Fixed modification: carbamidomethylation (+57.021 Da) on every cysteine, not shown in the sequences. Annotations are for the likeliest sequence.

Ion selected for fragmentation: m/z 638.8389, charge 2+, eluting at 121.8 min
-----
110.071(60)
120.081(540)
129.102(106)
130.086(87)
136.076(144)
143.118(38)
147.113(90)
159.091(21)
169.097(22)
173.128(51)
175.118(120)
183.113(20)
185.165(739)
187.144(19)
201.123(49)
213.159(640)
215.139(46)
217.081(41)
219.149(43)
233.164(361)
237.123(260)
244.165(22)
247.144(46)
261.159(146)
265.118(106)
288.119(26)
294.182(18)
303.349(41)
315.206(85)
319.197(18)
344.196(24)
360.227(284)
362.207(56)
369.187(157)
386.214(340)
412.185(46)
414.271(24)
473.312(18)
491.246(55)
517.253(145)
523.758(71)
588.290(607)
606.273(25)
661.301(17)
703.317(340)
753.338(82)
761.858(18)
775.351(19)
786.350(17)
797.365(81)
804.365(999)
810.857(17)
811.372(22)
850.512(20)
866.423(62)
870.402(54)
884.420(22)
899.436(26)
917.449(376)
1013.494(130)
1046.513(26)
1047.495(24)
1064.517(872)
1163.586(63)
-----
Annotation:
175.118	y1 +R
386.214	y3 +PN
517.253	y4 +M
588.290	y5 +A
703.317	y6 +D
804.365	y7 +T
917.449	y8 +L
1064.517	y9 +F
1163.586	y10 +V
213.159	b2 +IV
360.227	b3 +F
473.312	b4 +L
369.187	y3-17
786.350	y7-18
899.436	y8-18
1046.513	y9-18
1047.495	y9-17
523.758	y9-18^2
185.165	a2
187.144	int(LT-28)
215.139	int(LT)
217.081	int(TD)
219.149	int(VF-28)
233.164	int(FL-28)
247.144	int(VF)
261.159	int(FL)
288.119	int(TDA)
344.196	int(FLT-18)
362.207	int(FLT)
120.081	immonium F
Candidate: IVFLTDAMPNR (confident, 99%)
Modifications: none; Formula: C57H93N15O16S; Precursor mass error: -1.0 ppm; Bond coverage: 9 of 10; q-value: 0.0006; Residues whose order the peaks leave open: P9-N10

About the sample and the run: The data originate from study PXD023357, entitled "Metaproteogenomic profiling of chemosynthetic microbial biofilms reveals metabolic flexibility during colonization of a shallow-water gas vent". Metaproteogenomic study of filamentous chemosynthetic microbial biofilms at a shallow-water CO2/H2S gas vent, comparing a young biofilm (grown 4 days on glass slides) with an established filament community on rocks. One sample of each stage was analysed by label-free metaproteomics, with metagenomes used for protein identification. Recorded for this sample: organism: microbial mat metagenome (Epsilon- and Gammaproteobacteria); material: filamentous microbial biofilm; setting: shallow-water marine gas vent, about 3 m depth; extract: total protein, Laemmli buffer and urea, in-gel trypsin digest; method: label-free nanoLC-MS/MS, C18, Q Exactive HF, data-dependent acquisition. The peptides result from digestion with trypsin.